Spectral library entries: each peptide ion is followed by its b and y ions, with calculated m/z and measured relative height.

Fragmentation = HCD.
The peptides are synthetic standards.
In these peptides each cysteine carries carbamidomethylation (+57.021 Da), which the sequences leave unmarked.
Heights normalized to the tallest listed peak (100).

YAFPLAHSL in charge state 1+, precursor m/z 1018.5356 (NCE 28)
235.108; 9 = b2
356.193; 76 = y3
427.230; 28 = y4
479.229; 5 = b4
637.367; 100 = y6
663.350; 32 = b6
784.435; 30 = y7
800.409; 59 = b7
887.441; 33 = b8

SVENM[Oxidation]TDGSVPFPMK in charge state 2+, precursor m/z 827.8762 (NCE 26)
147.113; 8 = y1
187.108; 11 = b2
316.150; 7 = b3
375.206; 64 = y3
430.193; 5 = b4
522.274; 6 = y4
577.229; 8 = b5
619.327; 100 = y5
670.305; 9 = y12^2
678.276; 2 = b6
718.396; 11 = y6
734.826; 10 = y13^2
805.428; 2 = y7
862.449; 18 = y8
977.476; 22 = y9
1036.425; 9 = b10
1078.524; 30 = y10
1225.559; 9 = y11
1280.546; 2 = b12
1339.602; 7 = y12
1468.645; 3 = y13

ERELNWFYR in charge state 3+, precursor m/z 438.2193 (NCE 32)
169.595; 1 = y2^2
175.119; 30 = y1
208.100; 1 = b3^2
243.129; 2 = y3^2
286.151; 8 = b2
321.664; 1 = b5^2
336.169; 1 = y4^2
338.182; 100 = y2
393.190; 1 = y5^2
414.704; 1 = b6^2
415.194; 20 = b3
485.251; 82 = y3
528.278; 20 = b4
592.304; 1 = y8^2
642.321; 48 = b5
671.330; 25 = y4
785.373; 3 = y5
828.400; 5 = b6

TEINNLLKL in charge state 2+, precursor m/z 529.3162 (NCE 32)
132.102; 9 = y1
231.098; 100 = b2
260.197; 52 = y2
344.182; 5 = b3
373.281; 17 = y3
414.271; 1 = y7^2
458.225; 2 = b4
486.365; 7 = y4
572.267; 6 = b5
600.408; 11 = y5
685.352; 9 = b6
714.451; 41 = y6
798.436; 2 = b7
827.535; 69 = y7
956.578; 9 = y8

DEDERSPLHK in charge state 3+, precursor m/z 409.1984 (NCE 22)
147.113; 11 = y1
245.077; 17 = b2
360.104; 5 = b3
433.746; 24 = y7^2
491.259; 100 = y8^2
494.309; 3 = y4
555.781; 21 = y9^2

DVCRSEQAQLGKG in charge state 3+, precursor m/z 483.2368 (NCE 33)
204.134; 49 = y2
215.103; 47 = b2
251.653; 1 = y5^2
261.156; 92 = y3
266.121; 3 = b4^2
374.158; 6 = b6^2
374.240; 64 = y4
438.187; 7 = b7^2
473.706; 5 = b8^2
502.298; 20 = y5
531.234; 12 = b4
537.289; 13 = y10^2
573.336; 36 = y6
617.304; 100 = y11^2
618.266; 12 = b5
666.838; 2 = y12^2
701.394; 9 = y7
747.309; 60 = b6
875.368; 28 = b7
917.469; 3 = y9
946.405; 18 = b8
1074.463; 5 = b9

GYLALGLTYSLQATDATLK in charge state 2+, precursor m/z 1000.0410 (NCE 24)
221.092; 12 = b2
334.176; 37 = b3
405.213; 73 = b4
518.297; 31 = b5
547.309; 15 = y5
575.319; 23 = b6
648.356; 10 = y6
688.403; 24 = b7
719.393; 23 = y7
789.451; 22 = b8
847.452; 17 = y8
889.999; 10 = y17^2
960.536; 17 = y9
1047.568; 58 = y10
1210.631; 64 = y11
1311.679; 85 = y12
1424.763; 23 = y13
1481.785; 100 = y14
1665.906; 12 = y16

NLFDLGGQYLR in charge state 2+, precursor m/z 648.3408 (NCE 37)
175.119; 62 = y1
228.134; 36 = b2
288.203; 10 = y2
375.203; 18 = b3
490.230; 6 = b4
636.346; 22 = y5
693.368; 94 = y6
806.452; 92 = y7
921.479; 100 = y8
1068.547; 99 = y9